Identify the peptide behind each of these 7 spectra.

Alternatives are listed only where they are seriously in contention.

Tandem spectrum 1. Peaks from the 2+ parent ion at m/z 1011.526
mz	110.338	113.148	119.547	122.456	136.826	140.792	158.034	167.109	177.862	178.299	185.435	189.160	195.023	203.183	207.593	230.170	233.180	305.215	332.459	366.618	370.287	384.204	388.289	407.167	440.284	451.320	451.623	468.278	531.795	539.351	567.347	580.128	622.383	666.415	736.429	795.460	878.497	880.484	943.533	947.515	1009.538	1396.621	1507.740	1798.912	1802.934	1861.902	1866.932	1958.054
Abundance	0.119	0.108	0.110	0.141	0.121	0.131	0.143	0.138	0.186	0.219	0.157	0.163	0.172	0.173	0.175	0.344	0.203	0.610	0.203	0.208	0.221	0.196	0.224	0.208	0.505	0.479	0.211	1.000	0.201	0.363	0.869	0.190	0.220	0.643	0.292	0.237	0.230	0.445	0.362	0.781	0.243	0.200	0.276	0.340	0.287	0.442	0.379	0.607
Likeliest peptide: [TMTpro]-YVVEM[Oxidation]AEGSNGNK[TMTpro], probability 0.99
From protein: Fibronectin type-III domain-containing protein 3A (Fndc3a, Q8BX90)
Organism: Mus musculus
Neutral mass: 2021.037 Da
Peaks accounted for:
b1: 468.278
b2: 567.347
b3: 666.415
whole tag: 305.215
a1: 440.284
y1: 451.320
y6: 880.484
a2: 539.351
y4: 736.429
b12-CH4SO: 1507.740
b4: 795.460
b5-CH4SO: 878.497
y3: 622.383

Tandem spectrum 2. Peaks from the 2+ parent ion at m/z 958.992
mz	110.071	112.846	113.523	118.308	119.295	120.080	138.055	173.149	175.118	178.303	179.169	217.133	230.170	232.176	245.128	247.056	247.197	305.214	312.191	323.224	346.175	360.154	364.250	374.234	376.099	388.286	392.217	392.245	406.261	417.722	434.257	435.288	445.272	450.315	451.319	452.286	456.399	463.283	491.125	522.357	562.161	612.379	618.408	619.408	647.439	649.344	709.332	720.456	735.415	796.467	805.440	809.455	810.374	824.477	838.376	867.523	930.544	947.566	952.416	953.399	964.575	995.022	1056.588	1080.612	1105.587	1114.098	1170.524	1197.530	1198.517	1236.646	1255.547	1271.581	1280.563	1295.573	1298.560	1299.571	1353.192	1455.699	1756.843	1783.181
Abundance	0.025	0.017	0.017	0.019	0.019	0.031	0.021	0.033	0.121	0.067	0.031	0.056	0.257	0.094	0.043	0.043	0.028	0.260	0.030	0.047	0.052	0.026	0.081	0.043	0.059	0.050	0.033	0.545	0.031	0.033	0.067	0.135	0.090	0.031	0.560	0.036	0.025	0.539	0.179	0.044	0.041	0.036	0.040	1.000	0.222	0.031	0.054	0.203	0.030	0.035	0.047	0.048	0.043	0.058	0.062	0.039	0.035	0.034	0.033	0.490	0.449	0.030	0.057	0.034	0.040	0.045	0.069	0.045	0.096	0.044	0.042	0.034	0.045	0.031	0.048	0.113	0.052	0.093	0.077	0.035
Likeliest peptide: [+304.2071]-SAPC[+45.9877]EDPFTPAK[+304.2071], probability 0.90
From protein: Nuclear pore complex protein Nup153 (Nup153, E9Q3G8)
Organism: Mus musculus
Neutral mass: 1915.969 Da
Peaks accounted for:
y3: 619.408
y1: 451.319
b1: 392.245
b2: 463.283
b6: 953.399
y6: 964.575
whole tag: 305.214
y4: 720.456
internal-PC[+45.9877]ED: 491.125
a2: 435.288
b2-H2O: 445.272
a1: 364.250
b5: 838.376
internal-PC[+45.9877]E: 376.099
internal-PF-CO: 217.133
b4: 709.332
internal-PFT: 346.175
b9: 1298.560
b8: 1197.530
b9-H2O: 1280.563
y2: 522.357
a5: 810.374
internal-PC[+45.9877]: 247.056
internal-PF: 245.128
y5: 867.523
Imm-F: 120.080
internal-DPF: 360.154

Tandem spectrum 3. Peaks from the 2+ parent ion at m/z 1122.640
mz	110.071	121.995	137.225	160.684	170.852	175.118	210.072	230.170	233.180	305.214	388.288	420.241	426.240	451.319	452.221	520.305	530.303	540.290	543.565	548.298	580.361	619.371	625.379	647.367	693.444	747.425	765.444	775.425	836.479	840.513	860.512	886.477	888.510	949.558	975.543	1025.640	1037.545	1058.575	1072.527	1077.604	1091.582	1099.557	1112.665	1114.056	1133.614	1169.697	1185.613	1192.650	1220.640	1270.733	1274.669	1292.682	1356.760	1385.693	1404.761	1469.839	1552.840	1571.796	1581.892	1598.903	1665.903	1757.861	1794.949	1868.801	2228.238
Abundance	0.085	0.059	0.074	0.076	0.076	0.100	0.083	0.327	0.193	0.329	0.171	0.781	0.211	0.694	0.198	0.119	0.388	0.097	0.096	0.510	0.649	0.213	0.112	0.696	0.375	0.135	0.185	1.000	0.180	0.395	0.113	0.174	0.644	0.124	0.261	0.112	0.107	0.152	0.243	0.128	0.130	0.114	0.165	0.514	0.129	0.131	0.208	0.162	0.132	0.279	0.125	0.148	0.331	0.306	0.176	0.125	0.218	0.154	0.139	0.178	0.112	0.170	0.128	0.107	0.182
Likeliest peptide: [TMTpro]-DQVQISTGSALFIEK[TMTpro], probability 0.99
Neutral mass: 2243.265 Da
Peaks accounted for:
b4: 775.425
b1: 420.241
b3: 647.367
y1: 451.319
y2: 580.361
b5: 888.510
b2: 548.298
y4: 840.513
y3: 693.444
y10: 1356.760
whole tag: 305.214
b6: 975.543
a3: 619.371
b11: 1404.761
a9: 1192.650
b7-H2O: 1058.575
a4: 747.425
b9: 1220.640
b8: 1133.614
y11: 1469.839
a2: 520.305
a5: 860.512

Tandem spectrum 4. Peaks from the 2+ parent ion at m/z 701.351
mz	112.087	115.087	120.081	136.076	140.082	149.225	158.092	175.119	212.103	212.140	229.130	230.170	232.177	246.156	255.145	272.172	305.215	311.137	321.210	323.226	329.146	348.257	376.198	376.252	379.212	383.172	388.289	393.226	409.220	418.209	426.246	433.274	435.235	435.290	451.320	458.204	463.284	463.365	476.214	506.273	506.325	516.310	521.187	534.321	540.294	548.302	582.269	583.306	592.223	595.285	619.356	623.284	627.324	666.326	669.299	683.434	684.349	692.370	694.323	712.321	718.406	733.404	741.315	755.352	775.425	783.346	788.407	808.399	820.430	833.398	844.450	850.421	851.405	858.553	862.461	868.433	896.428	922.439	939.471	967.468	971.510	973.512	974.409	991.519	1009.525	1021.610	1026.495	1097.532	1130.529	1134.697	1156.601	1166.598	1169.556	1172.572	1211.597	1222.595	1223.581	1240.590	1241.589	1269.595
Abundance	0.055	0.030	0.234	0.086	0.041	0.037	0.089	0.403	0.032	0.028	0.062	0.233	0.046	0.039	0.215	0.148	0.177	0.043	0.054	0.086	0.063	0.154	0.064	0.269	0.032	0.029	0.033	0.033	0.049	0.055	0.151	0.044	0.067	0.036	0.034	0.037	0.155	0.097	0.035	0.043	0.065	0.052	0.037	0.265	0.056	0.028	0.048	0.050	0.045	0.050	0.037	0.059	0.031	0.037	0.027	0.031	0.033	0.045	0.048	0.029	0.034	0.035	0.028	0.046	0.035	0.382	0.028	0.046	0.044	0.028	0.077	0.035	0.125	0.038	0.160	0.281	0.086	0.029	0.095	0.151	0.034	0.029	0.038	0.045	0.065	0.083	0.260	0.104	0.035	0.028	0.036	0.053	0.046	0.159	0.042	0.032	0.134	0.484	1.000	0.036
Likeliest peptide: [+304.2071]-AGC[+45.9877]SNIAYPR, probability 0.90
From protein: Sodium/myo-inositol cotransporter (Slc5a3, Q9JKZ2)
Organism: Mus musculus
Neutral mass: 1400.687 Da
Peaks accounted for:
y1: 175.119
b5: 783.346
a6: 868.433
b1: 376.252
y2-NH3: 255.145
whole tag: 305.215
a1: 348.257
b7: 967.468
y2: 272.172
a7: 939.471
y1-NH3: 158.092
b6: 896.428
Imm-Y: 136.076
y3: 435.235
y3-NH3: 418.209
Imm-R-NH3: 112.087
b3: 582.269
a5: 755.352
y7: 820.430
b2: 433.274
y4: 506.273
y5: 619.356
b8: 1130.529
y8-H2O^2: 476.214
y6: 733.404
b4: 669.299

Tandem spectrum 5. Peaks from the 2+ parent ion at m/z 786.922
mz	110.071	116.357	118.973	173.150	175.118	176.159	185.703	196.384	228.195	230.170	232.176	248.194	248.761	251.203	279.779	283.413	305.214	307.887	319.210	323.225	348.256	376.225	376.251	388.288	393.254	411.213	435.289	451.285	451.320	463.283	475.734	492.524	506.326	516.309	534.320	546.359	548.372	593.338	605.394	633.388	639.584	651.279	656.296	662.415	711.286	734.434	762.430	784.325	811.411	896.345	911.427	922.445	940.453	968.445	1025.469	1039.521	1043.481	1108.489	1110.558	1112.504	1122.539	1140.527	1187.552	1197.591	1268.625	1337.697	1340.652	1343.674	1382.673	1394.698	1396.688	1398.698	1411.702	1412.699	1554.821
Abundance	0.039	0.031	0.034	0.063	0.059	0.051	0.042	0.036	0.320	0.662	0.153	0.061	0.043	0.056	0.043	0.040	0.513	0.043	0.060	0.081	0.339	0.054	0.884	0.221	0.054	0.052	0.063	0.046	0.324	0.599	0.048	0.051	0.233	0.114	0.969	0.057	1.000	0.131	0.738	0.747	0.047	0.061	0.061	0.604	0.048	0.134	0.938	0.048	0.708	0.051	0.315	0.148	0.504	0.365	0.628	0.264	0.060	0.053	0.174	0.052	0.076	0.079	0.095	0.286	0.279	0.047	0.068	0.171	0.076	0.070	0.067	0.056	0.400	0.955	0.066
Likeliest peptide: [+304.2071]-ASAVEC[+45.9877]GGPK[+304.2071], probability 0.90
From protein: Rab-3A-interacting protein (Rab3ip, Q68EF0)
Organism: Mus musculus
Neutral mass: 1571.829 Da
Peaks accounted for:
y2: 548.372
b3: 534.320
b5: 762.430
b1: 376.251
b4: 633.388
y3: 605.394
y5: 811.411
b8: 1025.469
y4: 662.415
b2: 463.283
whole tag: 305.214
y6: 940.453
b7: 968.445
a1: 348.256
y1: 451.320
b6: 911.427
y9: 1197.591
y7: 1039.521
a3: 506.326
y8: 1110.558
y6-H2O: 922.445
a5: 734.434
b3-H2O: 516.309
a2: 435.289

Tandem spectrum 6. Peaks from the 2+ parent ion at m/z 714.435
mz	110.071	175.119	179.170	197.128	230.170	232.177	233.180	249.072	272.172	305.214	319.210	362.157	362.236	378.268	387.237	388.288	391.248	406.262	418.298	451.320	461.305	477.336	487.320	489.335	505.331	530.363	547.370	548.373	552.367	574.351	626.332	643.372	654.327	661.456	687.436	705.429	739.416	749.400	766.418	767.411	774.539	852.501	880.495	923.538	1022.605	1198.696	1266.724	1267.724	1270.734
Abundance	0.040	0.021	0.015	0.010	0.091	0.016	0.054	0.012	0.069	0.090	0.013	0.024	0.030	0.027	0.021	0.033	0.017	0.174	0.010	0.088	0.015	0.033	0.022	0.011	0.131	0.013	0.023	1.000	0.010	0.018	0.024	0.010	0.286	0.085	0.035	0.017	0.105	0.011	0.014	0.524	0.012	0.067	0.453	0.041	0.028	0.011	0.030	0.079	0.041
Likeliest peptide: [+304.2071]-TVC[+45.9877]LIPK[+304.2071], probability 0.90
From protein: Glycine dehydrogenase (decarboxylating), mitochondrial (Gldc, Q91W43)
Organism: Mus musculus
Neutral mass: 1426.855 Da
Peaks accounted for:
y2: 548.373
b4: 767.411
b5: 880.495
b3: 654.327
b1: 406.262
b2: 505.331
a4: 739.416
whole tag: 305.214
y1: 451.320
y3: 661.456
a5: 852.501
y5: 923.538
a2: 477.336
y6: 1022.605
a1: 378.268
a3: 626.332
internal-VC[+45.9877]L: 362.157
b2-H2O: 487.320
prec-H2O^2: 705.429
y2-H2O: 530.363
internal-VC[+45.9877]: 249.072
y4: 774.539
b4-H2O: 749.400

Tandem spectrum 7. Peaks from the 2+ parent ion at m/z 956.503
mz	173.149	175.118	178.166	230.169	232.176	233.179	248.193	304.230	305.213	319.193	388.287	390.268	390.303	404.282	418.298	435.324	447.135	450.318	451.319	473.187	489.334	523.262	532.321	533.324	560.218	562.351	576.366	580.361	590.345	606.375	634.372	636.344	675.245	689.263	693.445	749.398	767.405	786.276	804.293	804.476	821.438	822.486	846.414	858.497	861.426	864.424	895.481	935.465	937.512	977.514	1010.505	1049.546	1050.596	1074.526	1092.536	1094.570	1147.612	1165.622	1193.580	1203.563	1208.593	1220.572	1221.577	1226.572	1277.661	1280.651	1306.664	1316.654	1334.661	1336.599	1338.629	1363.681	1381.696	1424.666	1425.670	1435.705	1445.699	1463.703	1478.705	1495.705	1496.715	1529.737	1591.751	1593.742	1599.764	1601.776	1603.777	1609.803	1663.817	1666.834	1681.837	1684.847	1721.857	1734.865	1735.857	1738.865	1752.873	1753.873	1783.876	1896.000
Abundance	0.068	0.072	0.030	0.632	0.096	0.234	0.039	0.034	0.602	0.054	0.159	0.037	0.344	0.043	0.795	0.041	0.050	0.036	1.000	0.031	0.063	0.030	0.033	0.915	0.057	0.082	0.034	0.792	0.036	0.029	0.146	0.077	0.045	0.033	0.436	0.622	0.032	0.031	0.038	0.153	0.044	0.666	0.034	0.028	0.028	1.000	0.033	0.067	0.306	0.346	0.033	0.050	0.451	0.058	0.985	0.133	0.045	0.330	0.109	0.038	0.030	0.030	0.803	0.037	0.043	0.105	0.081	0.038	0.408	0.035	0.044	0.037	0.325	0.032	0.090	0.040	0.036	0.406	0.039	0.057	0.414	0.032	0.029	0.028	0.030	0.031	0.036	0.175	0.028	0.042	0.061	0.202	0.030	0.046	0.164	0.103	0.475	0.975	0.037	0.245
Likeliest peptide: [TMTpro]-IASEDDLVEIQGYR, probability 0.90
From protein: Mitofusin-1 (Mfn1, Q811U4)
Organism: Mus musculus
Neutral mass: 1910.991 Da
Peaks accounted for:
b1: 418.298
whole tag: 305.213
a1: 390.303
y5: 636.344
y1: 175.118
b6: 935.465
b2: 489.334
b8: 1147.612
b3: 576.366
y4: 523.262

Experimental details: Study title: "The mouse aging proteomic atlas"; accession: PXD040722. The sample is from Mus musculus. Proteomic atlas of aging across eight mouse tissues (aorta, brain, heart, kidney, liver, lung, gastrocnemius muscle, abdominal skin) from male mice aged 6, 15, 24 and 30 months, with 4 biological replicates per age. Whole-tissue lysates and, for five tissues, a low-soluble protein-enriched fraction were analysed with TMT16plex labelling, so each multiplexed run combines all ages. Tissue pulverised in liquid nitrogen; whole-tissue lysate in Laemmli buffer or low-soluble fraction after SDS/water washes; S-Trap trypsin digestion, TMT16plex labelling, high-pH RP fractionation; nano-LC C18 on Orbitrap Fusion Lumos, positive DDA. Protease for the digest: trypsin. For these measurements the instrument was Orbitrap Fusion Lumos.